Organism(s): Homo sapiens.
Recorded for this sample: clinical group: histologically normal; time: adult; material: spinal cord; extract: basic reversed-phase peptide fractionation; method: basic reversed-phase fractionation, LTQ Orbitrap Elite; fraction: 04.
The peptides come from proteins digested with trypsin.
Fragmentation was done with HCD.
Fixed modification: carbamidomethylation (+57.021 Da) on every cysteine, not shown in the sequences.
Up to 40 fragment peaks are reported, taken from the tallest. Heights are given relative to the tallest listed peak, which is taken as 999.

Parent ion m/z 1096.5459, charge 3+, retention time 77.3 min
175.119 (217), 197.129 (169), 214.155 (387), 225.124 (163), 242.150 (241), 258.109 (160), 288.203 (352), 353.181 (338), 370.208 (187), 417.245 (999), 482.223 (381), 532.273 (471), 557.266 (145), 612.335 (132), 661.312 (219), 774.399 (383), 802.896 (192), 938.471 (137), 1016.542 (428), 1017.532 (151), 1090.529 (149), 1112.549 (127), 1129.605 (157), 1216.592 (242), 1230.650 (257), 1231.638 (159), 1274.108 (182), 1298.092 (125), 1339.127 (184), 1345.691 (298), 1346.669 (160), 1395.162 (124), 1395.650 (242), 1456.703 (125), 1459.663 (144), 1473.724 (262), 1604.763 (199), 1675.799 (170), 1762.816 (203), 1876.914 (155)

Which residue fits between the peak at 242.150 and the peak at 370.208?
The residue matching the gap of 128.058 is glutamine (Q), residue mass 128.059.

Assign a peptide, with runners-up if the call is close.
1. QLQELEDKQNADISAMQDTINKLEN(deam)ELR - secure, 99%

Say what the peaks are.
ion	m/z
y3+	417.245
y4+	532.273
y8+	1016.542
a2+	214.155
y6+	774.399
b4-NH3+	482.223
y2+	288.203
b3-NH3+	353.181
y11+	1345.691
y10+	1230.650
b12-NH3+	1395.650
y21++	1216.592
b2+	242.150
y5+	661.312
y1+	175.119
y13+	1604.763
y13++	802.896
b3+	370.208
y22++	1274.108
y14+	1675.799
b2-NH3+	225.124
int(QE)	258.109
y9+	1129.605
prec-H2O+++	1090.529
y16++	938.471
b5+	612.335
b9+	1112.549
y12-NH3+	1456.703
y24++	1395.162